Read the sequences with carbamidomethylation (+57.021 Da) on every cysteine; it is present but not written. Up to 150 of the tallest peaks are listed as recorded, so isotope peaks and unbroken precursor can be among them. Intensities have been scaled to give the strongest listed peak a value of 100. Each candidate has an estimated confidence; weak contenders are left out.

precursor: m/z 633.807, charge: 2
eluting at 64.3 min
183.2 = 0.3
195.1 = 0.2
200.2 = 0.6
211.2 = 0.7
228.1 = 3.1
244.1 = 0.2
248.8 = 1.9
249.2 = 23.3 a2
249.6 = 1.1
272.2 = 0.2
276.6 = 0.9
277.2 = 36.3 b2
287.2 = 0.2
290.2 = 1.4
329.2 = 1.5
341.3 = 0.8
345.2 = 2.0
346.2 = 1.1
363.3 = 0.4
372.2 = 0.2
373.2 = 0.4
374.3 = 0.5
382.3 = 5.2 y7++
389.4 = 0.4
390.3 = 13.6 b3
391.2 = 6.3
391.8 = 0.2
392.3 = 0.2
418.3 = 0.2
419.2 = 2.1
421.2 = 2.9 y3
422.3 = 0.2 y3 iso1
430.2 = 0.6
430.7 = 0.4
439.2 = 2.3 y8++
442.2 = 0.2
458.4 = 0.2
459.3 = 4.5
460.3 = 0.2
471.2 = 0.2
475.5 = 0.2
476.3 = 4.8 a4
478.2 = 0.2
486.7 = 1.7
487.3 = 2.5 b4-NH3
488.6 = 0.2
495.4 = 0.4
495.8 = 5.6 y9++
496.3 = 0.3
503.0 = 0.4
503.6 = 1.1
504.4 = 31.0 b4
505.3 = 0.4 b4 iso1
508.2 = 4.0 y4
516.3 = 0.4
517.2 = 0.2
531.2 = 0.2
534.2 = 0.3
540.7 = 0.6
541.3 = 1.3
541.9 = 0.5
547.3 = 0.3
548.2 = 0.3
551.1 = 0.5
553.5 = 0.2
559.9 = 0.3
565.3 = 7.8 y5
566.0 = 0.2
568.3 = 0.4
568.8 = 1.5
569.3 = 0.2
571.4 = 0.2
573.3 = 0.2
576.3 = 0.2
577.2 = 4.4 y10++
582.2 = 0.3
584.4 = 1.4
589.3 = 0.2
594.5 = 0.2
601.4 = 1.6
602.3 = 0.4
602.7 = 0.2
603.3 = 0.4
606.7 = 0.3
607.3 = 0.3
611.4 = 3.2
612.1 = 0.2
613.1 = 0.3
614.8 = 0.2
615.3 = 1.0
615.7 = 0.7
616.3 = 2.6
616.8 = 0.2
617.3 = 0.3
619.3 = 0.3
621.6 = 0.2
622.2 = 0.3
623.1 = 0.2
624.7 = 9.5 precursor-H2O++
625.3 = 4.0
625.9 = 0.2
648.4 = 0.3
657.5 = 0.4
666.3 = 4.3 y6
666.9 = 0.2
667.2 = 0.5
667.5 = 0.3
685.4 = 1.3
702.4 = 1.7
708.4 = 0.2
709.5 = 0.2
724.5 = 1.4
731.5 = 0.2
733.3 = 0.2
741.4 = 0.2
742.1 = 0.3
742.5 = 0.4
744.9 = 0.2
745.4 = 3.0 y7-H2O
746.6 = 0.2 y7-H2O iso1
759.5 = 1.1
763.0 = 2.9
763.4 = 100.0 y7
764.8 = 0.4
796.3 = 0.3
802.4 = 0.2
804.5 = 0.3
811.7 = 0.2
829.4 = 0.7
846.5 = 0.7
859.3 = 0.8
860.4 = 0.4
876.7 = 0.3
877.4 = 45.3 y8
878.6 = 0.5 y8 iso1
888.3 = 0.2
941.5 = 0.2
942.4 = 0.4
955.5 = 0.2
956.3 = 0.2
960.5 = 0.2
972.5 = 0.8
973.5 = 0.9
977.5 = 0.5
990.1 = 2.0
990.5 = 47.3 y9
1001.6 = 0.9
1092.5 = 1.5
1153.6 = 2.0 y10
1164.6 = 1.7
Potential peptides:
  IYLNPTGSMDR: high, 99%
Modifications: none; Elemental formula: C54H87N15O18S; Monoisotopic mass: 1265.6074 Da; Bonds covered: 8 of 10; From protein: PSI domain-containing protein (AB1Y20_002843, A0AB34JA34); Taxon: Prymnesium parvum; Residues whose order the peaks leave open: M9-R11

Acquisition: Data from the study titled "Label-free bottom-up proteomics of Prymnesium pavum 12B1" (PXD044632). The sample is from Prymnesium parvum. Conditions of this sample: strain: 12B1; material: lyophilized cell pellet; extract: tryptic peptides (urea/SDS lysate). The digestion used trypsin. MS/MS on Orbitrap Fusion, fragmentation by CID. Fragment masses are of low resolution, good to about 0.5 m/z.